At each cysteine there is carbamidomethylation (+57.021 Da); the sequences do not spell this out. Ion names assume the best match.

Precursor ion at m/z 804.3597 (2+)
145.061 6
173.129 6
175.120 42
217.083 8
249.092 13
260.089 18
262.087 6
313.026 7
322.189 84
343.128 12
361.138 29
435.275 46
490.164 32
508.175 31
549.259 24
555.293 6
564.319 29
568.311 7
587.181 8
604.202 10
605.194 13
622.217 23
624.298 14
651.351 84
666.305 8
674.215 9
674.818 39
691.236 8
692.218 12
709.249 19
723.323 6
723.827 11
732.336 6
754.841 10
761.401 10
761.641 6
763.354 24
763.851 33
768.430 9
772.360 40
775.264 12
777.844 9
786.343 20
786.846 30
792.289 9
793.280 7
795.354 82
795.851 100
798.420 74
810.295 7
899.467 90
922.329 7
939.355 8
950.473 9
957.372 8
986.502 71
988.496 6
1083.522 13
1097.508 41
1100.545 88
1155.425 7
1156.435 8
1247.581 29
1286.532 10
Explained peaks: 175.120 y1, 322.189 y2, 435.275 y3, 564.319 y4, 651.351 y5, 798.420 y6, 899.467 y7, 986.502 y8, 1100.545 y9, 1247.581 y10, 624.298 y10^2+, 674.818 y11^2+, 732.336 y12^2+, 145.061 b2, 260.089 b3, 361.138 b4, 508.175 b5, 622.217 b6, 709.249 b7, 810.295 b8, 957.372 b9, 1286.532 b12, 1083.522 y9-NH3, 666.305 y11-NH3^2+, 723.323 y12-H2O^2+, 343.128 b4-H2O, 490.164 b5-H2O, 604.202 b6-H2O, 605.194 b6-NH3, 691.236 b7-H2O, 692.218 b7-NH3, 792.289 b8-H2O, 793.280 b8-NH3, 939.355 b9-H2O, 1155.425 b11-H2O, 772.360 precursor-CH4SO^2+, 795.354 precursor-H2O^2+, 795.851 precursor-NH3^2+, 217.083 int(DT), 249.092 int(TM[Oxidation]), 262.087 int(M[Oxidation]N), 723.827 y12-H2O^2+ iso1, 1156.435 b11-H2O iso1
Putative IDs:
* SGDTM[Oxidation]NSTFSEIFR (99%)
Molecular formula: C67H102N18O26S | Matched intensity: 81% | Stretches of unproven order: S1-G2

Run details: Sample organism: Homo sapiens. Fragmented using HCD.